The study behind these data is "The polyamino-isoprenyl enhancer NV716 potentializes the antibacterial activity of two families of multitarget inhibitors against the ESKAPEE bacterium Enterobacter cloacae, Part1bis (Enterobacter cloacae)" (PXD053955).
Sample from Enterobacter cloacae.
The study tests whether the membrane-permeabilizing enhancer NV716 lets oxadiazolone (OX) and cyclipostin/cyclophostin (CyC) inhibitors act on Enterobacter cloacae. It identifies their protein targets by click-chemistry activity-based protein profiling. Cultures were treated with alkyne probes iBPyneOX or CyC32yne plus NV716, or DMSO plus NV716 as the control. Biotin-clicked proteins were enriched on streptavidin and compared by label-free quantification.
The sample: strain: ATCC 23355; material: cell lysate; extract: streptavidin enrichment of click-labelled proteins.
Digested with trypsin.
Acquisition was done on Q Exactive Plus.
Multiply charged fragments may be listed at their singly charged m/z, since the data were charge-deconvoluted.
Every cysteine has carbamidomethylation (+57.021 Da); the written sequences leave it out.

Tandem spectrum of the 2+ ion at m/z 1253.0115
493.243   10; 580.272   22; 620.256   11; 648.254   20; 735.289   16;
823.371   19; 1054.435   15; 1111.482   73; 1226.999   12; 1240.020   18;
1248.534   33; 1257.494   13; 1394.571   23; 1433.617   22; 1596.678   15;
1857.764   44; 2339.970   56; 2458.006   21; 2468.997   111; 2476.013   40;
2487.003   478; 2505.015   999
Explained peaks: 493.24 = y(5)+ | 580.27 = y(6)+ | 620.26 = a(7)+ | 648.25 = b(7)+ | 735.29 = b(8)+ | 823.37 = y(8)+ | 1054.44 = y(11)+ | 1111.48 = y(12)+ | 1248.53 = y(13)+ | 1257.49 = b(13)+ | 1394.57 = b(14)+ | 1433.62 = y(15)+ | 1596.68 = y(16)+ | 1857.76 = y(19)+ | 2339.97 = y(25)+ | 2505.02 = p+
Top hit: (fo)-HGSGSGHSSSYGQHGSGSGWSSSSGR
Estimated confidence: very low